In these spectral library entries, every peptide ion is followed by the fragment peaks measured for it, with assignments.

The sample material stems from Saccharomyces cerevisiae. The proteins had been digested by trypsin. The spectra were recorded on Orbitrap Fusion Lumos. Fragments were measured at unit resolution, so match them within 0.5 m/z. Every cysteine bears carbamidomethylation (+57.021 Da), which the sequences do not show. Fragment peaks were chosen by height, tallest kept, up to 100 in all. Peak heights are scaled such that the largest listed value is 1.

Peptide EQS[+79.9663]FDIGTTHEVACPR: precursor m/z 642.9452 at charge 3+
[
129.13 <0.80>
130.08 <0.51>
147.12 <0.44>
172.04 <0.28>
175.15 <0.65> y1
183.18 <0.63>
195.19 <0.28>
201.23 <0.34>
211.07 <0.30>
212.08 <0.42>
224.08 <0.42>
240.07 <0.40>
241.10 <0.33>
242.15 <0.33>
252.10 <0.34>
258.12 <0.37> b2
260.12 <0.44>
284.26 <0.28>
292.10 <0.39>
300.14 <0.30>
331.92 <0.43>
340.11 <0.29>
341.02 <0.31>
357.17 <0.32>
368.14 <0.45>
369.06 <0.54>
382.06 <0.29>
397.09 <0.36> a3
407.32 <0.32>
411.03 <0.74>
428.20 <0.59>
429.28 <0.32>
434.27 <0.32>
435.09 <0.60>
439.17 <0.34>
441.08 <0.28>
445.60 <0.32>
456.26 <0.34>
465.12 <0.44>
467.58 <0.39>
470.08 <0.34>
472.31 <0.45>
479.27 <0.35>
485.25 <0.49> y8 2+ or y4-H2O
488.73 <0.59>
500.13 <0.28>
503.25 <0.86> y4
504.07 <0.32> y4 iso1
508.40 <0.38>
510.43 <0.33>
512.71 <0.43>
519.61 <0.35>
526.29 <0.32>
535.72 <0.30> y9 2+
536.66 <0.54>
540.12 <0.30>
541.21 <0.31>
543.00 <0.45>
544.21 <0.32>
545.29 <0.31>
549.59 <0.31>
554.11 <0.47>
555.20 <0.75>
556.17 <0.44>
562.12 <0.38>
564.32 <1.00> y10 2+
566.37 <0.48>
568.47 <0.42>
571.11 <0.43>
572.05 <0.39>
573.39 <0.45>
575.07 <0.43>
578.02 <0.45>
579.20 <0.50>
593.50 <0.79>
594.50 <0.39>
598.30 <0.34>
602.19 <0.38> y5
603.44 <0.70>
604.27 <0.29>
611.43 <0.32>
620.90 <0.74> y11 2+
625.16 <0.42>
631.91 <0.30>
650.05 <0.64>
678.29 <0.65> y12 2+
679.00 <0.42>
713.38 <0.37>
731.43 <0.63> y6
732.27 <0.52>
753.94 <0.28>
756.43 <0.30>
757.74 <0.29>
786.13 <0.30>
808.10 <0.29>
815.69 <0.31>
868.22 <0.39>
869.44 <0.32>
1070.44 <0.35> y9
1127.56 <0.38> y10
]
Match confidence: 99%

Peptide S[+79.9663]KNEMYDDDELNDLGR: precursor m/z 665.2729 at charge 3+
[
129.07 <0.17>
136.12 <0.51> immonium Y
143.10 <0.09>
161.08 <0.17>
169.15 <0.15>
171.15 <0.12>
175.16 <0.18> y1
185.08 <0.16>
189.14 <0.22>
197.20 <0.13>
198.08 <0.10>
199.23 <0.10>
201.13 <0.10>
215.18 <0.12>
216.14 <0.08>
217.12 <0.09>
230.17 <0.11>
231.09 <0.15>
232.14 <0.25> y2
234.13 <0.15>
245.14 <0.14>
251.23 <0.09>
279.03 <0.14> b2-NH3
304.22 <0.08>
312.19 <0.21> b3-H3PO4
313.28 <0.09>
326.40 <0.10>
343.18 <0.11>
344.43 <0.08>
345.23 <0.62> y3
346.09 <0.16>
369.19 <0.11>
387.20 <0.11>
410.24 <0.08> b3
413.45 <0.11>
424.05 <0.08>
425.87 <0.13> b7-H3PO4 2+
441.19 <0.30> b4-H3PO4
442.09 <0.13>
453.57 <0.15>
455.30 <0.09>
460.24 <0.32> y4
461.26 <0.12> y4 iso1
462.83 <0.44>
463.56 <0.15>
474.59 <0.12>
481.19 <0.08>
484.25 <0.15>
485.21 <0.10>
496.11 <0.12>
509.14 <0.11>
520.23 <0.09>
539.46 <0.14>
540.56 <0.09>
550.26 <0.08>
551.17 <0.08>
554.16 <0.10>
555.27 <0.08>
557.25 <0.19> y5-NH3
558.22 <0.09> y5-NH3 iso1
562.28 <0.13>
572.18 <0.45> b5-H3PO4 or y10-H2O 2+
573.21 <0.14>
574.28 <1.00> y5
575.34 <0.31> y5 iso1
578.19 <0.14>
582.34 <0.08>
585.30 <0.15>
586.43 <0.09>
589.46 <0.09>
592.57 <0.08>
607.68 <0.10>
647.02 <0.08>
670.39 <0.11>
687.33 <0.74> y6
688.39 <0.18> y6 iso1
691.26 <0.18>
693.28 <0.08>
728.37 <0.16> y12 2+
729.33 <0.11>
735.27 <0.16> b6-H3PO4
798.42 <0.14> y7-H2O
816.40 <0.23> y7
827.37 <0.11>
850.25 <0.11> b7-H3PO4 or y14 2+
906.51 <0.11>
924.50 <0.70>
925.49 <0.25>
926.58 <0.11>
931.45 <0.19> y8
1039.55 <0.10>
1040.47 <0.09>
1046.57 <0.17> y9
1047.57 <0.10> y9 iso1
1080.41 <0.14> b9-H3PO4
1081.43 <0.10> b9-H3PO4 iso1
1140.54 <0.10>
1161.53 <0.16> y10
1162.45 <0.09> y10 iso1
1209.63 <0.15>
]
Match confidence: 98%

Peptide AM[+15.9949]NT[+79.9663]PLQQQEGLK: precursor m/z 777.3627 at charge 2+
[
129.15 <0.24>
136.07 <0.18>
138.08 <1.00>
147.06 <0.35> y1
155.13 <0.29>
198.15 <0.20>
202.10 <0.30>
209.29 <0.18>
219.12 <0.67> b2
240.15 <0.24>
268.01 <0.20>
270.19 <0.19>
279.13 <0.21>
281.05 <0.18>
284.25 <0.25>
294.26 <0.25>
296.01 <0.18>
300.12 <0.21>
311.26 <0.19>
313.21 <0.19>
317.14 <0.22> y3
332.91 <0.28>
339.17 <0.23>
352.13 <0.29>
376.12 <0.28>
376.95 <0.20>
378.98 <0.21>
395.37 <0.19>
398.24 <0.21>
416.10 <0.45> b4-H3PO4
428.31 <0.22>
430.62 <0.47>
442.00 <0.20>
446.15 <0.36> y4
465.17 <0.37>
477.19 <0.34>
485.06 <0.18>
500.26 <0.20>
502.21 <0.19>
503.16 <0.18>
506.28 <0.22>
521.02 <0.51> y9 2+
524.33 <0.17>
525.22 <0.18>
533.94 <0.27>
543.43 <0.21>
548.51 <0.23>
549.53 <0.20>
553.53 <0.20>
557.26 <0.47>
560.02 <0.19>
562.28 <0.88> y10-H3PO4 2+
566.34 <0.29>
567.41 <0.25>
574.31 <0.46> y5
580.04 <0.22>
595.51 <0.29>
596.97 <0.19>
602.32 <0.23>
608.22 <0.32>
611.33 <0.19> b5 or y10 2+
619.32 <0.60> y11-H3PO4 2+
625.21 <0.23>
627.10 <0.25>
629.49 <0.18>
631.13 <0.23>
633.78 <0.35>
635.20 <0.24>
652.72 <0.18>
658.44 <0.17>
670.84 <0.34>
678.25 <0.19>
679.35 <0.35>
684.41 <0.39>
685.35 <0.25>
688.33 <0.35>
696.35 <0.20>
702.34 <0.59> y6
717.63 <0.21>
719.50 <0.26>
732.14 <0.20>
747.43 <0.21>
752.27 <0.19>
763.74 <0.25>
769.13 <0.20>
803.75 <0.25>
808.84 <0.20>
813.34 <0.37>
830.44 <0.44> y7
835.66 <0.25>
853.79 <0.21>
891.83 <0.18>
895.06 <0.21>
943.52 <0.25> y8
953.33 <0.30>
1023.46 <0.23>
1040.58 <0.86> y9
1041.53 <0.64> y9 iso1
1123.64 <0.17> y10-H3PO4
1237.68 <0.32> y11-H3PO4
]
Match confidence: 99%

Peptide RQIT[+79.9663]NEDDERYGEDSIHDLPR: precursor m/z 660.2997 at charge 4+
[
129.12 <0.07> a1
130.17 <0.09>
157.04 <0.06>
175.16 <0.07> y1
185.95 <0.07>
199.11 <0.07>
226.13 <0.07>
319.28 <0.69> y5 2+
320.16 <0.13>
348.35 <0.08>
370.37 <0.06>
376.01 <0.07>
385.28 <0.18> y3
386.29 <0.07>
399.30 <0.07>
419.56 <0.11>
422.07 <0.10>
432.23 <0.07>
447.61 <0.09>
458.91 <0.08>
465.15 <0.08>
478.97 <0.09>
481.50 <0.09>
483.34 <0.10>
489.21 <0.06>
496.02 <0.09>
500.27 <0.37> y4
501.24 <0.13> y4 iso1
504.31 <0.07>
507.35 <0.08>
512.61 <0.06>
517.29 <0.08>
524.32 <0.08>
529.99 <0.40> y13 3+
530.97 <0.09>
532.08 <0.07>
534.91 <0.07>
536.21 <0.08>
536.98 <0.06>
546.95 <0.07>
547.83 <0.10>
549.23 <0.07>
557.00 <0.10>
559.84 <0.10>
561.54 <0.08>
562.41 <0.08>
565.52 <0.11>
568.36 <0.08>
570.13 <0.07>
571.21 <0.08>
572.22 <0.09>
574.78 <0.10>
577.54 <0.09>
578.24 <0.10>
589.60 <0.10>
590.32 <0.06>
597.16 <0.07>
601.62 <0.18>
603.07 <0.15>
608.62 <0.08>
609.91 <0.07>
611.17 <0.17>
611.96 <0.14>
621.34 <0.14>
626.59 <0.08>
627.58 <0.08>
632.06 <0.30>
636.25 <1.00> precursor-H3PO4 4+
637.28 <0.26> y5
640.29 <0.06>
640.99 <0.20>
642.29 <0.11>
643.24 <0.10>
647.29 <0.07>
651.55 <0.12> y11 2+
653.30 <0.08>
687.71 <0.09>
747.25 <0.07>
750.37 <0.14> y6
751.29 <0.07> y6 iso1
795.05 <0.10> b13-H3PO4 2+
834.94 <0.06>
839.45 <0.11> b7-H3PO4
844.49 <0.11>
852.16 <0.20>
853.02 <0.16>
853.85 <0.11>
887.06 <0.28>
887.93 <0.11>
896.34 <0.45> b15-H3PO4 2+
909.41 <0.08>
929.57 <0.09>
937.53 <0.07>
938.78 <0.34>
939.54 <0.11>
952.66 <0.15> b16-H3PO4 2+ or y8
954.28 <0.20>
955.58 <0.10>
961.57 <0.07>
987.43 <0.06>
]
Match confidence: 95%

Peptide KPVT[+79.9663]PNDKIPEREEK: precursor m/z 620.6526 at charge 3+
[
129.14 <0.39> y1-H2O
157.05 <0.09>
186.18 <0.26>
226.23 <0.22> b2
258.14 <0.11> y2-H2O
274.13 <0.10>
276.20 <0.10> y2
307.13 <0.16>
325.25 <0.19> b3
326.58 <0.13>
380.30 <0.10>
391.55 <0.12>
394.24 <0.22>
395.33 <0.10>
397.51 <0.14>
400.23 <0.11>
408.33 <0.25>
414.98 <0.12>
417.00 <0.11>
421.59 <0.10>
428.97 <0.11>
435.16 <0.12>
437.18 <0.16>
439.08 <0.09>
441.25 <0.09>
442.75 <0.18>
445.44 <0.12>
450.53 <0.16>
453.36 <0.12>
455.22 <0.11>
456.26 <0.12>
460.67 <0.23>
464.89 <0.19>
467.47 <0.13>
468.68 <0.14>
472.47 <0.16>
479.11 <0.12>
481.26 <0.13>
482.66 <0.12>
488.02 <0.14>
489.14 <0.18>
491.02 <0.11>
493.00 <0.12>
497.09 <0.12>
498.06 <0.16>
502.94 <0.15>
505.13 <0.14>
506.82 <0.29>
507.62 <0.10>
511.13 <0.10>
513.16 <0.16>
514.97 <0.24> y8 2+
517.76 <0.29>
523.31 <0.21>
524.35 <0.25>
529.52 <0.14>
531.35 <0.11>
537.30 <0.12> b9 2+ or b10-H3PO4 2+
538.11 <0.11>
545.53 <0.13>
553.25 <0.10>
554.31 <0.14>
557.91 <0.12>
565.70 <0.12>
567.72 <0.10>
571.68 <0.15>
577.47 <0.10>
582.34 <0.13>
585.04 <0.23>
589.07 <0.14>
594.59 <0.13>
602.21 <0.11>
603.20 <0.45> b5
615.33 <0.15>
627.59 <0.12>
635.96 <0.17>
659.38 <0.31>
660.47 <0.10>
665.33 <0.11>
668.20 <0.12>
672.35 <0.10> y5-H2O
682.49 <0.10>
691.71 <0.16>
705.00 <0.10>
707.47 <0.12>
719.53 <0.10>
720.36 <0.21>
734.51 <0.14>
739.98 <0.10>
753.96 <0.16>
787.35 <1.00> y6
788.30 <0.30> y6 iso1
789.35 <0.10>
795.73 <0.09>
817.50 <0.17>
826.56 <0.10>
833.42 <0.10>
863.48 <0.11>
866.22 <0.14>
900.46 <0.29> y7
]
Match confidence: 99%

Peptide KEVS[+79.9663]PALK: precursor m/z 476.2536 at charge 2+
[
129.17 <1.00> y1-H2O
130.18 <0.32>
147.11 <0.53> y1
153.15 <0.14>
169.16 <0.19>
183.09 <0.11>
197.32 <0.11>
221.10 <0.10>
222.14 <0.12>
225.08 <0.11>
238.18 <0.19>
240.02 <0.27>
241.06 <0.10>
243.56 <0.10>
260.22 <0.35> y2
266.08 <0.10>
266.95 <0.12>
267.97 <0.18>
282.50 <0.10>
289.46 <0.11>
303.59 <0.15>
311.03 <0.09>
313.06 <0.11>
317.95 <0.14>
319.85 <0.21>
322.17 <0.14>
326.09 <0.18>
327.06 <0.14>
328.11 <0.12>
337.19 <0.13>
338.14 <0.14>
339.10 <0.12>
340.13 <0.11>
350.98 <0.23>
354.18 <0.12>
356.20 <0.31>
356.87 <0.47>
357.91 <0.10>
359.00 <0.12>
361.62 <0.28>
362.96 <0.15>
365.11 <0.20>
367.31 <0.14>
370.31 <0.10>
371.90 <0.11>
375.02 <0.11>
377.94 <0.43>
382.65 <0.12>
385.96 <0.14>
387.15 <0.17>
388.16 <0.11>
391.42 <0.15>
396.13 <0.16>
401.40 <0.13>
403.76 <0.14>
405.10 <0.52>
406.14 <0.38>
407.94 <0.10>
409.10 <0.26>
410.44 <0.18>
418.65 <0.24>
420.41 <0.15>
426.58 <0.81>
427.42 <0.66>
428.29 <0.70> y4
430.18 <0.12>
431.46 <0.10>
432.45 <0.16>
434.33 <0.10>
436.27 <0.22>
438.10 <0.10>
440.88 <0.10>
450.38 <0.21>
457.14 <0.12>
458.48 <0.28>
459.11 <0.13>
466.47 <0.10>
467.96 <0.21>
473.37 <0.17>
494.22 <0.15>
497.34 <0.30> y5-H3PO4
498.38 <0.10> y5-H3PO4 iso1
520.42 <0.22>
524.09 <0.10> b4
553.27 <0.12>
577.37 <0.18>
579.30 <0.13>
584.46 <0.13>
594.32 <0.22> b6-H3PO4
596.47 <0.66> y6-H3PO4
597.43 <0.14> y6-H3PO4 iso1
605.93 <0.11>
616.26 <0.11>
623.92 <0.13>
677.39 <0.10>
707.33 <0.36> b7-H3PO4
708.36 <0.12> b7-H3PO4 iso1
725.47 <0.29> y7-H3PO4
726.45 <0.14> y7-H3PO4 iso1
735.60 <0.12>
]
Match confidence: 99%